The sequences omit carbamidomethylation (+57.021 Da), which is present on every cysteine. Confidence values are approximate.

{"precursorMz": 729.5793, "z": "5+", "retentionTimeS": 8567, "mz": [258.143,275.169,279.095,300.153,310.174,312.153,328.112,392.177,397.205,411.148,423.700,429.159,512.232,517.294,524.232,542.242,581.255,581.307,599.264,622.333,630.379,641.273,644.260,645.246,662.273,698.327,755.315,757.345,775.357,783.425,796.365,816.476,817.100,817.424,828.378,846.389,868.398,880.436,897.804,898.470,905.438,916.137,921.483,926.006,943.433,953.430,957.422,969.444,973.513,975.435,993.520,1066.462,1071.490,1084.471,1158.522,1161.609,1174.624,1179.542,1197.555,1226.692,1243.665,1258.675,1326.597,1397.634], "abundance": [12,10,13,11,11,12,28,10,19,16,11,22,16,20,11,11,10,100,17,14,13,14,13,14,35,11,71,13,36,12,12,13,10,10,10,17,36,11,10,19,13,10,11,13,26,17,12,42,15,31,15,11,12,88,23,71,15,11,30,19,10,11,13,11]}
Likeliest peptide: ALPDDTIGVANQTPLHMAIAHNHPDVVSVILEQK
Confidence: 90%
Modifications: none
Chemical formula: C160H259N45O50S
Monoisotopic mass: 3642.8828 Da
Explained intensity: 15%
Backbone bonds with an ion: 12 of 33
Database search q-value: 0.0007
From protein: Ankyrin repeat and FYVE domain containing 1 (ANKFY1, A0A671U098)
Residues: 531-564
Organism: Sparus aurata
Neutral mass: 3642.860 Da
Residues the ladder does not order: A1-D4, T6-I7, G8-V9, N11-Q12, P14-H23, P24-V27, S28-V29, L31-E32, Q33-K34
Fragment matches: y(4) = 517.294 | y(11) = 1226.692 | b(4) = 397.205 | b(5) = 512.232 | y(27) 3+ = 973.513 | y(21) 2+ = 1174.624 | y(7) = 816.476 | y(5) = 630.379 | y(2)-NH3 = 258.143 | y(21) 3+ = 783.425 | y(25) 3+ = 921.483 | y(22) 3+ = 817.100 | y(24) 3+ = 897.804 | y(2) = 275.169

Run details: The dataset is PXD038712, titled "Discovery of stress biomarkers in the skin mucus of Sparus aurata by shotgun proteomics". Sample species: Sparus aurata. Experimental condition: material: skin mucus; treatment: hypoxia. Protein digestion was performed with trypsin. MS/MS acquired on Q Exactive.